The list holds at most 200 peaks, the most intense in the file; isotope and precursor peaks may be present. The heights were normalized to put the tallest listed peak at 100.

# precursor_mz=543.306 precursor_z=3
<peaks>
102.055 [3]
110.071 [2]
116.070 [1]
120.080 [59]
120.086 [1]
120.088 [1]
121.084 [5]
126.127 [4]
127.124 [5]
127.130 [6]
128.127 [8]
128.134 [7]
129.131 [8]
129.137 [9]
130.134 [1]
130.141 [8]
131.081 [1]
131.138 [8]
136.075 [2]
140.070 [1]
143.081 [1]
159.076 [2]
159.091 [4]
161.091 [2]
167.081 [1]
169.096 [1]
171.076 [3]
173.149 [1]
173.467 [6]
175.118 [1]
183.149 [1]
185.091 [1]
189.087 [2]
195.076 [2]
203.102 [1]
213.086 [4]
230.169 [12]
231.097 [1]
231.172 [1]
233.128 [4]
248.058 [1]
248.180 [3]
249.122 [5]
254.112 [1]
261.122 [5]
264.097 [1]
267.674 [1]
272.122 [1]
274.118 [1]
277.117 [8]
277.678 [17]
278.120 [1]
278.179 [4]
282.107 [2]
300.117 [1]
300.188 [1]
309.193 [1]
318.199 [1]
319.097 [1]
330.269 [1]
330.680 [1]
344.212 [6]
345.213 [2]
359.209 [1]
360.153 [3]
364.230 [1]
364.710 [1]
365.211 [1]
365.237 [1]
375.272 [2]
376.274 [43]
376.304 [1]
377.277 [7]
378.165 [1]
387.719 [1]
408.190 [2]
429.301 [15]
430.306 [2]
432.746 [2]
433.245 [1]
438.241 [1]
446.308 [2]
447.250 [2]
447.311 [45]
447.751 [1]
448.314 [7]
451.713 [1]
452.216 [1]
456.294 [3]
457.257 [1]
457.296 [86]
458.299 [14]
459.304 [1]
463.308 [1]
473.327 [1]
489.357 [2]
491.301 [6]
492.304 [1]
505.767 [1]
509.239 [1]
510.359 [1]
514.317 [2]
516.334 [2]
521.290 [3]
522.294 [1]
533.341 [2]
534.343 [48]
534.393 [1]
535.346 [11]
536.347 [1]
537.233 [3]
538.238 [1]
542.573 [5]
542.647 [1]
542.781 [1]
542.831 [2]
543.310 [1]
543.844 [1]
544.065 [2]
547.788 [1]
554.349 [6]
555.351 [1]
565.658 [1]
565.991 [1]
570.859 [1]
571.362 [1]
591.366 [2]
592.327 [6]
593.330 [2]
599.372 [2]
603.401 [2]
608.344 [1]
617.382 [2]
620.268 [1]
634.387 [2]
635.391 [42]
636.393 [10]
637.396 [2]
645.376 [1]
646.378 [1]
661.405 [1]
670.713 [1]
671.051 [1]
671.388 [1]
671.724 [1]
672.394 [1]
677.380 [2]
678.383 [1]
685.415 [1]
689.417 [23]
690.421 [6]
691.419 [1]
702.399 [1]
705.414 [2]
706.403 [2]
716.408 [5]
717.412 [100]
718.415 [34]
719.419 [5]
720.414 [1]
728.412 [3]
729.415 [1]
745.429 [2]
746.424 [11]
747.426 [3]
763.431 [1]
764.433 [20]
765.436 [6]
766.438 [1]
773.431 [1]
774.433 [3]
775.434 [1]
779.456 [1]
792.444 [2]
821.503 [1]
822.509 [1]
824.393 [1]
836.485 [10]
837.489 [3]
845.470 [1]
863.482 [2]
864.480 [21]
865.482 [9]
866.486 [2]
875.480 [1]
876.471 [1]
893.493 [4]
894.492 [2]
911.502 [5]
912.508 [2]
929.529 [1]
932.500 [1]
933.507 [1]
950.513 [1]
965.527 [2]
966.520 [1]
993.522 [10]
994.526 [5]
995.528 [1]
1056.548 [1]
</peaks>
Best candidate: (+229.16)-GGIPYFETSAK(+229.16) [99%]
Modified residues: a TMT 6/10/11-plex tag on the N-terminus and a TMT 6/10/11-plex tag on K11
Monoisotopic mass: 1626.9023 Da
Matched intensity: 83%
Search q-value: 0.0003
Species: Chaetomium thermophilum
Order taken from the database: G1-G2
Fragment matches: 102.06 = Imm-E, 120.08 = Imm-F, 121.08 = Imm-F iso1, 126.13 = reporter ion, 127.12 = reporter ion, 127.13 = reporter ion, 128.13 = reporter ion, 128.13 = reporter ion, 129.13 = reporter ion, 129.14 = reporter ion, 130.13 = reporter ion, 130.14 = reporter ion, 131.08 = internal SA-CO, 131.14 = reporter ion, 136.08 = Imm-Y, 159.08 = internal SA, 161.09 = internal TS-CO, 171.08 = internal TS-H2O, 189.09 = internal TS, 203.10 = internal ET-CO, 213.09 = internal ET-H2O, 230.17 = tag ion, 231.10 = internal ET, 231.17 = tag ion iso1, 233.13 = internal PY-CO, 249.12 = internal FE-CO, 261.12 = internal PY, 267.67 = y3^2, 277.12 = internal FE, 278.12 = internal FE iso1, 309.19 = y4-H2O^2, 318.20 = y4^2, 344.21 = b2, 345.21 = b2 iso1, 360.15 = internal FET-H2O, 376.27 = y1, 377.28 = y1 iso1, 378.17 = internal FET, 408.19 = internal PYF, 429.30 = a3, 430.31 = a3 iso1, 447.25 = y6-H2O^2, 447.31 = y2, 447.75 = y6-H2O^2 iso1, 448.31 = y2 iso1, 457.30 = b3, 458.30 = b3 iso1, 459.30 = b3 iso2, 516.33 = y3-H2O, 534.34 = y3, 535.35 = y3 iso1, 536.35 = y3 iso2, 537.23 = internal PYFE, 538.24 = internal PYFE iso1, 543.31 = parent^3, 554.35 = b4, 555.35 = b4 iso1, 617.38 = y4-H2O, 635.39 = y4, 636.39 = y4 iso1, 637.40 = y4 iso2, 689.42 = a5, 690.42 = a5 iso1, 691.42 = a5 iso2, 717.41 = b5, 718.42 = b5 iso1, 719.42 = b5 iso2, 746.42 = y5-H2O, 747.43 = y5-H2O iso1, 764.43 = y5, 765.44 = y5 iso1, 766.44 = y5 iso2, 836.49 = a6, 837.49 = a6 iso1, 864.48 = b6, 865.48 = b6 iso1, 866.49 = b6 iso2, 893.49 = y6-H2O, 894.49 = y6-H2O iso1, 911.50 = y6, 912.51 = y6 iso1, 965.53 = a7, 993.52 = b7, 994.53 = b7 iso1, 995.53 = b7 iso2, 1056.55 = y7-H2O

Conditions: The sample analysed here came from Thermochaetoides thermophila. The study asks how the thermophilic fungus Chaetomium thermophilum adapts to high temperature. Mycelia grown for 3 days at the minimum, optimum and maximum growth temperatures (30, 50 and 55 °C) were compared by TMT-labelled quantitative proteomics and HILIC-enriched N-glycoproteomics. Sample conditions: strain: CGMCC 3.17990; material: mycelium; medium: CCM medium; time: 3 days growth; temperature: 30, 50 and 55 °C mixed in one TMT set; fraction: 12. Enzymatic digestion was performed using trypsin. The peptide ions were fragmented by HCD; the mass spectrometer was Q Exactive Plus.